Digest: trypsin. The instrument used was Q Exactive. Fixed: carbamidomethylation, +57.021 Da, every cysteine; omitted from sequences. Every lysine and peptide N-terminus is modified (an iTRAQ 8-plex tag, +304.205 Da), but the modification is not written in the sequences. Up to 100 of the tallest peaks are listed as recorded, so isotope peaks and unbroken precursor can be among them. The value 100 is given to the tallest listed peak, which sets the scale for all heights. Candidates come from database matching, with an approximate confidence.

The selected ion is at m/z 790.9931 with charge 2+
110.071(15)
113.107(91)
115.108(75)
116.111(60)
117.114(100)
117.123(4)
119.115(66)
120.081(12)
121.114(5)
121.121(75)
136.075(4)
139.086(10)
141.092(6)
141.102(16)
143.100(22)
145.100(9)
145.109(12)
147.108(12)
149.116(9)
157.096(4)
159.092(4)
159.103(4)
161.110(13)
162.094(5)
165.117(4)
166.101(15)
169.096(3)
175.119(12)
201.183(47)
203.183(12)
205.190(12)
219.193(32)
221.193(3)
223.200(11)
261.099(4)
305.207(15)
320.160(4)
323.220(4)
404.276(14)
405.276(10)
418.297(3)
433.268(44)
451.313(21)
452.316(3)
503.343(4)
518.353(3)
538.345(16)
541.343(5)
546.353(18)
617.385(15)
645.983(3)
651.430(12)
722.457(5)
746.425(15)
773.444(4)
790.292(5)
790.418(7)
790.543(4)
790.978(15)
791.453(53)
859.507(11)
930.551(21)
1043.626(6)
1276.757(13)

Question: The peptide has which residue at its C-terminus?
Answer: That is lysine (K).

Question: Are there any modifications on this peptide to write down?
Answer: Nope.

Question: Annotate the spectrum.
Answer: reporter = 113.107, reporter = 115.108, reporter = 116.111, reporter = 117.114, reporter = 117.123, reporter = 119.115, reporter = 121.114, reporter = 121.121, tag ion = 305.207, b(1)+ = 433.268, y(1)+ = 451.313, y(1)+ iso1 = 452.316, a(2)+ = 518.353, y(2)+ = 538.345, b(2)+ = 546.353, b(3)+ = 617.385, y(3)+ = 651.430, y(4)+ = 722.457, b(4)+ = 746.425, b(5)+ = 859.507, b(6)+ = 930.551, b(7)+ = 1043.626

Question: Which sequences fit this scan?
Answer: QLAELAISK
Confidence: secure, 99%
Alternatives: none

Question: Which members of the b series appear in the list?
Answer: b1, b2, b3, b4, b5, b6 and b7.

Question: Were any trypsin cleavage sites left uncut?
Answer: No missed cleavages.

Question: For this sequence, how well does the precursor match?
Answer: Theoretical m/z = 790.9952, thus error = -2.7 ppm.

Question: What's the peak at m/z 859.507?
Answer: The signal at m/z 859.507 is annotated b(5)+: the first 5 residues (QLAEL), charge 1+.